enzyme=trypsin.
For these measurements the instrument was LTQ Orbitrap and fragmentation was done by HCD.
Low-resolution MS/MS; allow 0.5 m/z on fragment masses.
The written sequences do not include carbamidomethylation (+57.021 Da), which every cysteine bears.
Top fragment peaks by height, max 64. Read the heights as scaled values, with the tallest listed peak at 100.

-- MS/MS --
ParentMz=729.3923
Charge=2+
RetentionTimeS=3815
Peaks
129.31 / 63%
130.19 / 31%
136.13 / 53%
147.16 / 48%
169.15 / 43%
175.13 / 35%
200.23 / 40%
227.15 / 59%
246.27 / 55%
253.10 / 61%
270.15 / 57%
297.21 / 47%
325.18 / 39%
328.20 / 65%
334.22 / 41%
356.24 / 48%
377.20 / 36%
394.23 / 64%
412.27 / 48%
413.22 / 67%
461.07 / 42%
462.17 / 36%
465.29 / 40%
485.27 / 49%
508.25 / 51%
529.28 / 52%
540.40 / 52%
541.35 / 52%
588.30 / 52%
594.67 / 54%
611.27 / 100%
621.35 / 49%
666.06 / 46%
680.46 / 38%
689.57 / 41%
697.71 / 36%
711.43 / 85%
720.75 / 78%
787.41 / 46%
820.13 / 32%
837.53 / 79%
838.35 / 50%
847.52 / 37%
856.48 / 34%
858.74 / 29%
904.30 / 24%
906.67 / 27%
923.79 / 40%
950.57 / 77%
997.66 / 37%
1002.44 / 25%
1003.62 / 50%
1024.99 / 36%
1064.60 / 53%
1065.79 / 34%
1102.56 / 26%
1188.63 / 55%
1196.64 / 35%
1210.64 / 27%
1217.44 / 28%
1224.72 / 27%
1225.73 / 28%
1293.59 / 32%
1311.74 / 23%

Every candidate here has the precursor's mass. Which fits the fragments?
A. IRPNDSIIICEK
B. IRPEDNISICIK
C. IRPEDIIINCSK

Answer: C
Matches among the b and y ions: 5 for A, 8 for B and 14 for C.

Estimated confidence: confident, 99%
Annotated peaks:
| m/z | ion |
|---|---|
| 147.16 | y1 |
| 394.23 | y3 |
| 508.25 | y4 |
| 621.35 | y5 |
| 847.52 | y7 |
| 1188.63 | y10 |
| 270.15 | b2 |
| 611.27 | b5 |
| 837.53 | b7 |
| 950.57 | b8 |
| 1064.60 | b9 |
| 1224.72 | b10 |
| 1311.74 | b11 |
| 720.75 | p-H2O++ |
| 838.35 | b7 isotope |
| 1065.79 | b9 isotope |